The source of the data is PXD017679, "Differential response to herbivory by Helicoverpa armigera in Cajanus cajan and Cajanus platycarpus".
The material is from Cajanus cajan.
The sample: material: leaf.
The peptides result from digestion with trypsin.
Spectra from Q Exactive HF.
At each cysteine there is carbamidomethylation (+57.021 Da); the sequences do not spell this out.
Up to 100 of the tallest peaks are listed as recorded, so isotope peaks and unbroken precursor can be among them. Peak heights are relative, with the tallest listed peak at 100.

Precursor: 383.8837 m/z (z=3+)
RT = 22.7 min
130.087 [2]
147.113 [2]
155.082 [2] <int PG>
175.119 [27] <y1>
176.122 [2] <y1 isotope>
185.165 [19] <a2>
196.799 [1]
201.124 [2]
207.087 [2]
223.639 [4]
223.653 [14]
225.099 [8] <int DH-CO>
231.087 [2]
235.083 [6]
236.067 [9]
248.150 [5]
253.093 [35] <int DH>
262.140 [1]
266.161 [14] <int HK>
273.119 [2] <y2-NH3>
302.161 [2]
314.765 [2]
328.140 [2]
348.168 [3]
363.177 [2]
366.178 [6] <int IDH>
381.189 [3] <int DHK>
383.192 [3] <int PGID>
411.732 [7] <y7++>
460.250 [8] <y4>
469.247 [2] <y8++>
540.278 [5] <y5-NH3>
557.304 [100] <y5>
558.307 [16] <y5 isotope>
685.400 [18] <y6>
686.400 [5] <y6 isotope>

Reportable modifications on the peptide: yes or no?
No, none to report.

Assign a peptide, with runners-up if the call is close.
VIDHKPGIDR
Match probability: 99%
Alternatives: none found

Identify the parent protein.
ABC transporter B family member 1 (KK1_040181, A0A151R7P6), residues 398 to 407.

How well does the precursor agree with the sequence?
The calculated m/z is 383.8840, so the error is -0.8 ppm.

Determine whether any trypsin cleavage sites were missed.
No missed cleavages.

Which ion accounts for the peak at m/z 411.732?
m/z 411.732 is labelled y7++, which refers to the last 7 residues (HKPGIDR), charge 2+.